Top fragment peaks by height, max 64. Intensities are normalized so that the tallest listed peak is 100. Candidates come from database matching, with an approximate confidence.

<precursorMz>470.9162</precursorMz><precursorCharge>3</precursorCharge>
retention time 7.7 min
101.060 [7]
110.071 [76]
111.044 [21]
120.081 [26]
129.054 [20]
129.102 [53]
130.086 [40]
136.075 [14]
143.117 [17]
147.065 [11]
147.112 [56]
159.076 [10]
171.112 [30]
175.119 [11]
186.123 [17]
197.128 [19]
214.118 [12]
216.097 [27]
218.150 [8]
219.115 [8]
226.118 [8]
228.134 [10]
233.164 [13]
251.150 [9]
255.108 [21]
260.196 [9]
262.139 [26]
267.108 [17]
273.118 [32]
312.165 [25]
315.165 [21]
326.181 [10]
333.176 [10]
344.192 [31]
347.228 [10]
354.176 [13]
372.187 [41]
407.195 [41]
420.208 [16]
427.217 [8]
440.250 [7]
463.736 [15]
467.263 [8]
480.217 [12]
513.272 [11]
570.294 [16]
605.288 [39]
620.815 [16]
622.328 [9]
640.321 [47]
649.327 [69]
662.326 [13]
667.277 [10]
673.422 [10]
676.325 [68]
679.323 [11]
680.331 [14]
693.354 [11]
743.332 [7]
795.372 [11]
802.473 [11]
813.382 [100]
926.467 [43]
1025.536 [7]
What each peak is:
110.071 → imm. H
129.102 → y1-H2O
130.086 → y1-NH3
143.117 → a2
147.112 → y1
159.076 → int. GT
171.112 → b2
186.123 → int. NV-CO
214.118 → int. NV
216.097 → int. TN
251.150 → int. IH
255.108 → int. GTN-H2O
262.139 → y2
273.118 → int. GTN
315.165 → y3-H2O
333.176 → y3
372.187 → int. GTNV
407.195 → y8++
420.208 → y4
463.736 → y9++
467.263 → b5-H2O
513.272 → y10++
570.294 → y11++
605.288 → y6
620.815 → y12++
640.321 → y13-H2O++
649.327 → y13++
676.325 → y7
795.372 → y8-H2O
813.382 → y8
926.467 → y9
1025.536 → y10
Proposed peptide: IGTNVIHAGQSADK
Match probability: 99%
Error: +0.3 ppm
Bond coverage: 12 of 13
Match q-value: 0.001
Taxon: Dictyostelium discoideum
Observed mass: 1409.727 Da
Order not fixed by the main ion series: G9-Q10

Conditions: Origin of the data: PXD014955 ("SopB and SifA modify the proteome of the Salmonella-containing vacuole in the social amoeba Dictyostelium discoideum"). Organisms in this study: Dictyostelium discoideum and Salmonella enterica subsp. enterica serovar Typhimurium str. 14028S. Experimental condition: fraction: gel slice 6. Digestion: trypsin. The spectra come from Q Exactive, and fragmentation was by HCD.